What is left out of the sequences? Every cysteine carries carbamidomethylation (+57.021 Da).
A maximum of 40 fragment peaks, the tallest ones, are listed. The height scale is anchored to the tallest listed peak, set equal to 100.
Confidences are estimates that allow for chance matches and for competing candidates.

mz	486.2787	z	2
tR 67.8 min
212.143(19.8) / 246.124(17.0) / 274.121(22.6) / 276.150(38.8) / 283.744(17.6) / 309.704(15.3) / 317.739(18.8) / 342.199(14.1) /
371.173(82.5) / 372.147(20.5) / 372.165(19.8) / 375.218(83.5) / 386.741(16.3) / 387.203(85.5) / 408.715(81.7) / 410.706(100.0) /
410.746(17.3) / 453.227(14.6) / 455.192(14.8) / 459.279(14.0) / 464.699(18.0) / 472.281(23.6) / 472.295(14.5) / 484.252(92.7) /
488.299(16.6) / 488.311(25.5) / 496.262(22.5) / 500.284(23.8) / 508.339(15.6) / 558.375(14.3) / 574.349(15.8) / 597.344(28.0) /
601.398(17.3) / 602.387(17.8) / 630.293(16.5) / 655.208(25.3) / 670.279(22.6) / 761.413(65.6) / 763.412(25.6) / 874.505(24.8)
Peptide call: PLCIIVEK
Confidence in the match: 0.99
Calculated mass: 970.5521 Da; Mass error: -9.6 ppm; Explained intensity: 47%; Cleavages seen: 6 of 7; Observed mass: 970.543 Da; Termini: one end was not made by the enzyme
Ion assignments: 276.150: y2 | 342.199: int IVE | 371.173: b3 | 375.218: y3 | 387.203: int LCI | 484.252: b4 | 488.311: y4 | 500.284: int LCII | 597.344: b5 | 601.398: y5 | 761.413: y6 | 874.505: y7

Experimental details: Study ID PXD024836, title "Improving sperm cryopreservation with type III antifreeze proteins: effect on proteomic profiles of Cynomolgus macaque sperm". enzyme=trypsin. Recorded on timsTOF Pro.